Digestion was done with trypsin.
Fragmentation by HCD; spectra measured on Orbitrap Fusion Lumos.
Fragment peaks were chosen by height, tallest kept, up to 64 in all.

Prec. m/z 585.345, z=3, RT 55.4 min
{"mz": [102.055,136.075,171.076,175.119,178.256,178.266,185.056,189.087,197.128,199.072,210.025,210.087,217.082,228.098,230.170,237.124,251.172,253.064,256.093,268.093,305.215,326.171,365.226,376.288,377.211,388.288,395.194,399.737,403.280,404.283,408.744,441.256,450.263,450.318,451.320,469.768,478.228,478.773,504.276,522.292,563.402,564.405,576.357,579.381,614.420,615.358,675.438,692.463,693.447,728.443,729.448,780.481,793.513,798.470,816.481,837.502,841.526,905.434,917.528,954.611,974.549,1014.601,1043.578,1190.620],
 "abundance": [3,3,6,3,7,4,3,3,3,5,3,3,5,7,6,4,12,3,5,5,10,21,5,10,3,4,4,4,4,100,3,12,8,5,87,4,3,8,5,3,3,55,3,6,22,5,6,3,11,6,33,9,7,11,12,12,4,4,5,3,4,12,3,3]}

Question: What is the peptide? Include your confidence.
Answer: [TMTpro]-VPLDSTGSELK[TMTpro]
Confidence in the match: 0.99
Other candidates: none

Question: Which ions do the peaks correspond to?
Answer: 404.283 -> b1 | 451.320 -> y1 | 564.405 -> y2 | 729.448 -> b4 | 614.420 -> b3 | 326.171 -> int. PLD | 837.502 -> y5 | 816.481 -> b5 | 693.447 -> y3 | 798.470 -> b5-H2O | 305.215 -> intact tag | 376.288 -> a1 | 780.481 -> y4 | 675.438 -> y3-H2O | 171.076 -> int. ST-H2O | 217.082 -> int. SE | 199.072 -> int. SE-H2O | 917.528 -> b6 | 974.549 -> b7 | 189.087 -> int. ST | 1190.620 -> b9 | 1043.578 -> b8-H2O | 102.055 -> imm. E

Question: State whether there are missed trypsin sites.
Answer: None present.

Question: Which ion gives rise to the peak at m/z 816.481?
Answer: m/z 816.481 corresponds to b5, i.e. the first 5 residues (VPLDS), charge 1+.